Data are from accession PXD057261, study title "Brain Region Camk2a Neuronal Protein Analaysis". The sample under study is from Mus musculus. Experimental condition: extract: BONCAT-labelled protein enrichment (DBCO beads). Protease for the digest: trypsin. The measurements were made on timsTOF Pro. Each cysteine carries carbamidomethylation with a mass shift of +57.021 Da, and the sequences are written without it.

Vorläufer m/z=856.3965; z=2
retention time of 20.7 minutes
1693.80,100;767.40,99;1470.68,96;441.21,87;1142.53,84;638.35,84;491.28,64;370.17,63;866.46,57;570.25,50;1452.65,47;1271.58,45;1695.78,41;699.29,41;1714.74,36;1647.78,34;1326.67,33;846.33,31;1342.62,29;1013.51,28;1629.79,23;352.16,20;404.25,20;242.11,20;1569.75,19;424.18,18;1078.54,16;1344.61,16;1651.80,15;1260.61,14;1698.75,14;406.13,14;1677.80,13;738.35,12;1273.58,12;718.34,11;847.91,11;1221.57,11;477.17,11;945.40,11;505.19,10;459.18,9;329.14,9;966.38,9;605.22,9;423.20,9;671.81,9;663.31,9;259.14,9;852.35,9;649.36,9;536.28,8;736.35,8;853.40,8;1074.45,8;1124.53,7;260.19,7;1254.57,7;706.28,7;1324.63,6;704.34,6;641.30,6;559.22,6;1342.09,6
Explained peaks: b2+ at 242.11; y2+ at 260.19; internal QAE at 329.14; b3-H2O+ at 352.16; b3+ at 370.17; y4+ at 404.25; internal EEM(ox) at 406.13; b4-H2O+ at 423.20; b4-NH3+ at 424.18; b4+ at 441.21; y5+ at 491.28; internal EEM(ox)V at 505.19; b5+ at 570.25; y6+ at 638.35; y12-NH3++ at 663.31; y12++ at 671.81; b6+ at 699.29; y7+ at 767.40; b7+ at 846.33; y8+ at 866.46; b8+ at 945.40; y9+ at 1013.51; b9+ at 1074.45; y10-CH4SO+ at 1078.54; y10-H2O+ at 1124.53; y10+ at 1142.53; y11-NH3+ at 1254.57; y11+ at 1271.58; y12+ at 1342.62; y13-H2O+ at 1452.65; y13+ at 1470.68; y14+ at 1569.75
Best candidate: (fo)-NVQAEEM(ox)VEFSSGLK
Estimated probability: 85%
Modified residues: formylation on the N-terminus and oxidation on M7
Calculated monoisotopic mass: 1710.7771 Da
Precursor error: +0.8 ppm
Explained intensity: 68%
Bonds covered: 12 of 14
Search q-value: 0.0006
Neutral mass: 1710.778 Da